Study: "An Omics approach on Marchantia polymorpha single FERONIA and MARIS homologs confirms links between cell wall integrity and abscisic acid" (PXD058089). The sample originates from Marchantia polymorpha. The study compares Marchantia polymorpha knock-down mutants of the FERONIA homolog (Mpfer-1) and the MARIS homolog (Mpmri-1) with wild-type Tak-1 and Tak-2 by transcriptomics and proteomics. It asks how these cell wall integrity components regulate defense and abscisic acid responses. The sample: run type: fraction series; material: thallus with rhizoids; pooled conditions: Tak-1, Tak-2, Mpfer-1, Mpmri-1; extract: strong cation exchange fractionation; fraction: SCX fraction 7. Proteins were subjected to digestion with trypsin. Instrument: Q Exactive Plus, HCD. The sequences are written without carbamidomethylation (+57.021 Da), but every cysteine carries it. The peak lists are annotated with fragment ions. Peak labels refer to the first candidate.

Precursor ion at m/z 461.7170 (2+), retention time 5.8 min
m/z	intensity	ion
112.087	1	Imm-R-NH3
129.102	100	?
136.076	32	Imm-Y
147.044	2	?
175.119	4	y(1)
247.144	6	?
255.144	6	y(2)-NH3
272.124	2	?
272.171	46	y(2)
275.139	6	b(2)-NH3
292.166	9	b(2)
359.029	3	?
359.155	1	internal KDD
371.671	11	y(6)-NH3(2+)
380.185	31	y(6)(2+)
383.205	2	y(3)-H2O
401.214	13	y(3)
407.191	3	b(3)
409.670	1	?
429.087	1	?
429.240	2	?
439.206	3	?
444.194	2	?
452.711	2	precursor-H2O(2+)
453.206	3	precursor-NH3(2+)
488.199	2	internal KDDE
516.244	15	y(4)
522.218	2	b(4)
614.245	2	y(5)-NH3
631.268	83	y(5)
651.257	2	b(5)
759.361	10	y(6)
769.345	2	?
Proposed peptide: YKDDEPR - 0.99
Mods: none; Molecular formula: C39H59N11O15; Calculated monoisotopic mass: 921.4192 Da; Mass error: +0.3 ppm; Intensity explained: 70%; Order not fixed by the main ion series: none